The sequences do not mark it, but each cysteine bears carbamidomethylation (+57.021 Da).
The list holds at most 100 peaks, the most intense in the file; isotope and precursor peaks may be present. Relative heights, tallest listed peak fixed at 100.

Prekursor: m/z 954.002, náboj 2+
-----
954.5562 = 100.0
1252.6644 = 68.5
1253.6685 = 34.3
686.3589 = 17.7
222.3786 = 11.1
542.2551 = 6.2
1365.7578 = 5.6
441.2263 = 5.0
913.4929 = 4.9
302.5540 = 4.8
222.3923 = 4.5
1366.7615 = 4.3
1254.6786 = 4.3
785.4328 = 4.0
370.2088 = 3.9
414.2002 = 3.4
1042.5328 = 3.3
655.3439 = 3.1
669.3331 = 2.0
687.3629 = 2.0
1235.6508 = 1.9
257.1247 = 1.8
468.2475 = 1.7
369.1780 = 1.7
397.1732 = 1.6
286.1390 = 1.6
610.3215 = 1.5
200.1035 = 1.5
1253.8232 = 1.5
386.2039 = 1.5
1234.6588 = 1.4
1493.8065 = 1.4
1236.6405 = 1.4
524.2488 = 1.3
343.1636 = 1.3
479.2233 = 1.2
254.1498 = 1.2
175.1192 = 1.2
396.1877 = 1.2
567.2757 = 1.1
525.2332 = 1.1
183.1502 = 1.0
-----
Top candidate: GDLGAQIPLEQVPSAQQR
Conf.: 0.99
Modified residues: none | Matched intensity: 57% | From protein: Pyruvate kinase (KK1_007314, A0A151U5U0) | Position in protein: 336-353 | Protein's organism: Cajanus cajan | Observed mass: 1905.989 Da | Order not shown by the fragments: G1-L3, P8-L9, P13-Q17
Marked peaks: [(175.1192, "y1+"), (686.3589, "y6+"), (785.4328, "y7+"), (913.4929, "y8+"), (1042.5328, "y9+"), (1252.6644, "y11+"), (1365.7578, "y12+"), (1493.8065, "y13+"), (286.1390, "b3+"), (343.1636, "b4+"), (414.2002, "b5+"), (542.2551, "b6+"), (655.3439, "b7+"), (669.3331, "y6-NH3+"), (1234.6588, "y11-H2O+"), (1235.6508, "y11-NH3+"), (396.1877, "b5-H2O+"), (524.2488, "b6-H2O+"), (525.2332, "b6-NH3+"), (386.2039, "a5+"), (200.1035, "int AQ"), (257.1247, "int QQ"), (370.2088, "int LGAQ"), (468.2475, "int PLEQ"), (687.3629, "y6+ M+1"), (1253.6685, "y11+ M+1"), (1254.6786, "y11+ M+2"), (1366.7615, "y12+ M+1")]

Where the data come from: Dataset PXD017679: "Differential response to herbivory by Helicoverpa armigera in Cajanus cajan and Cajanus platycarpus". Origin (species): Cajanus cajan. Sample details: material: leaf. Protease used: trypsin. The experiment used Q Exactive HF as its mass spectrometer.